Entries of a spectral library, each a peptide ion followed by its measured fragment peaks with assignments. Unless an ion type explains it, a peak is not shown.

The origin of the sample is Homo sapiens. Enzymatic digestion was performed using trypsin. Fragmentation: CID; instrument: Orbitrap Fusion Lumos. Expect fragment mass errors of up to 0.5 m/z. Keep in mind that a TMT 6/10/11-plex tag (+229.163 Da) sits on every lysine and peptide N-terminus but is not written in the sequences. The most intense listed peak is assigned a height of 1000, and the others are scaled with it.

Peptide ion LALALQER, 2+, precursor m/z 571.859
175.20 [134] <y1>, 287.06 [70] <y2-NH3>
315.22 [323] <a1>, 343.18 [510] <b1>
365.20 [51] <y6(2+)>, 397.23 [76] <b2-NH3>
415.12 [63] <y3-NH3>, 432.22 [62] <y3>
499.35 [352] <a3>, 527.30 [326] <b3>
545.13 [106] <y4>, 598.41 [712] <b4>
599.52 [133] <b4 iso1>, 616.22 [202] <y5>
711.38 [391] <b5>, 712.42 [116] <b5 iso1>
800.40 [1000] <y7>, 801.43 [169] <y7 iso1>
839.46 [301] <b6>, 968.48 [435] <b7>
969.43 [108] <b7 iso1>
Conf.: high, 95%